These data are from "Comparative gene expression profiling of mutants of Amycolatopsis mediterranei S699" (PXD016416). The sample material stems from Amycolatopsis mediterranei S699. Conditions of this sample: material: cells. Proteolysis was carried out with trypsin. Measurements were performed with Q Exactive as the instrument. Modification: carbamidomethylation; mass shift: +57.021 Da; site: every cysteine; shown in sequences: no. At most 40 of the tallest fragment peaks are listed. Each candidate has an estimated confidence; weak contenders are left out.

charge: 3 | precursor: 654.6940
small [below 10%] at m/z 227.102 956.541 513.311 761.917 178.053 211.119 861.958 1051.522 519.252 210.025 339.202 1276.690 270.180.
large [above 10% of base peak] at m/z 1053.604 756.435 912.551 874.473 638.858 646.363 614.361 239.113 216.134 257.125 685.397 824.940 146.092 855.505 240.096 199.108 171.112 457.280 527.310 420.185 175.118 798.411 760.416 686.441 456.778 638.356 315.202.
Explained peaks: 175.118 -> y1, 912.551 -> y8, 456.778 -> y8(2+), 638.356 -> y11(2+), 216.134 -> b2, 315.202 -> b3, 199.108 -> b2-NH3
Best match: SKVEKDPEHPEVVLTVR
Posterior probability: 90%
Calculated mass: 1961.0582 Da | Precursor error: +1.0 ppm | Explained intensity: 16% | Bonds covered: 5 of 16 | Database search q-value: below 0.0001 | Protein match: DNA-binding response regulator MtrA (RAM_41070, A0A9R0P5H1) | Order not shown by the fragments: S1-K2, E4-D6, P7-H9, P10-V16
Likely also present: QQPTVAAPIASAR (2+), giving 257.125 -> b2, 614.361 -> y6, 685.397 -> y7, 756.435 -> y8, 855.505 -> y9, 1053.604 -> y11